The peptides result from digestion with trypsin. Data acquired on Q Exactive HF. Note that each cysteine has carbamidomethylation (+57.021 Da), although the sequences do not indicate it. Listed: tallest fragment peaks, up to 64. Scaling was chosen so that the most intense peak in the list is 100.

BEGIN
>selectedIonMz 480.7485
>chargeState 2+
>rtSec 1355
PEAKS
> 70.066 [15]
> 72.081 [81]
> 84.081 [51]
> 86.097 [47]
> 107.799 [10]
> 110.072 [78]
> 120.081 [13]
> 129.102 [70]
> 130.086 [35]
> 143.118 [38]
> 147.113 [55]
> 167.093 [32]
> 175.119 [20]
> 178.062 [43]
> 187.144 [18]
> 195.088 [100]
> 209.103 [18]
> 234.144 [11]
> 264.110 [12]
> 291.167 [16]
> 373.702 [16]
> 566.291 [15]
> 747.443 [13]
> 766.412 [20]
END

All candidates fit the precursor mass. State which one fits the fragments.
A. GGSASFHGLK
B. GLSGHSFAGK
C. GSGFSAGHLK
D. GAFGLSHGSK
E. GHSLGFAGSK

The answer is E. Matched b and y ions by option: 1 for A, 1 for B, 1 for C, 3 for D and 6 for E.

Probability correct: 99%
Fragment matches: 84.081 K-17 immonium | 86.097 L/I immonium | 110.072 H immonium | 120.081 F immonium | 129.102 y(1)-18 | 130.086 y(1)-17 | 147.113 y(1) | 167.093 a(2) | 195.088 b(2) | 234.144 y(2) | 264.110 b(3)-18 | 291.167 y(3) | 566.291 y(6) | 766.412 y(8)